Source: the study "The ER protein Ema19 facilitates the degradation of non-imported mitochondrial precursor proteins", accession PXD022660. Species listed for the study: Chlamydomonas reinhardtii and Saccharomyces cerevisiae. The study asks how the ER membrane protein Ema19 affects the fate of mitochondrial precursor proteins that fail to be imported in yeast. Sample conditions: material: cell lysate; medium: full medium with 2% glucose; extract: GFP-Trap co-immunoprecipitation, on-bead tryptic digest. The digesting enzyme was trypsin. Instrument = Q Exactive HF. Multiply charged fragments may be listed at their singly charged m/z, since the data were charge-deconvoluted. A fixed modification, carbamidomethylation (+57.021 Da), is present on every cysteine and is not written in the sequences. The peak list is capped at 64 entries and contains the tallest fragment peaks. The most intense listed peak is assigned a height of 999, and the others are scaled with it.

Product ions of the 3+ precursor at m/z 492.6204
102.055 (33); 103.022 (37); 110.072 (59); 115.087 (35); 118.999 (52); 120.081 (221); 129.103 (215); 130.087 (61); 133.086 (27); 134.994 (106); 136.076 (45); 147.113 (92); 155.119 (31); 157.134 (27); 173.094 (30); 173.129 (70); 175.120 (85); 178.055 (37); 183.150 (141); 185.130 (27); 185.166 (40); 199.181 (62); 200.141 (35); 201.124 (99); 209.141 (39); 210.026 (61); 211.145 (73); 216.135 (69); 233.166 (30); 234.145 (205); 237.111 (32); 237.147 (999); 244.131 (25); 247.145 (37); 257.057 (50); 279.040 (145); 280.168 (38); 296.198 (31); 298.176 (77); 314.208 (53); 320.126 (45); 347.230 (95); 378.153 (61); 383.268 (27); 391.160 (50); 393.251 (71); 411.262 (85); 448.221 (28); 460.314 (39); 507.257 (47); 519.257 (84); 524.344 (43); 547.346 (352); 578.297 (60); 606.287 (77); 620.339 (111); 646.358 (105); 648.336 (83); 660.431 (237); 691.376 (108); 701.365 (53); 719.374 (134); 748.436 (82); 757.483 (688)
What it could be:
1. LSKDGFAPLSLISK (very high)
Mods: none
Formula: C68H114N16O20
Calculated monoisotopic mass: 1474.8395 Da
Mass error: -0.1 ppm
Matched intensity: 53%
Cleavages seen: 9 of 13
Protein match: RNA-binding protein SRO9 (SRO9, P25567)
Location: 288-301
Neutral mass: 1474.839 Da
Order not fixed by the main ion series: L1-S2, K3-F6
Fragment annotation: 120.081 (immonium F), 129.103 (y1-H2O), 130.087 (y1-NH3), 147.113 (y1), 173.129 (a2), 201.124 (b2), 216.135 (y2-H2O), 234.145 (y2), 280.168 (PLS-H2O internal), 296.198 (LSL-H2O internal), 298.176 (PLS internal), 314.208 (LSL internal), 320.126 (DGF internal), 347.230 (y3), 391.160 (DGFA internal), 411.262 (PLSL internal), 448.221 (KDGF internal), 460.314 (y4), 524.344 (PLSLI internal), 547.346 (y5), 620.339 (a6), 648.336 (b6), 660.431 (y6), 691.376 (a7), 701.365 (b7-H2O), 719.374 (b7), 757.483 (y7)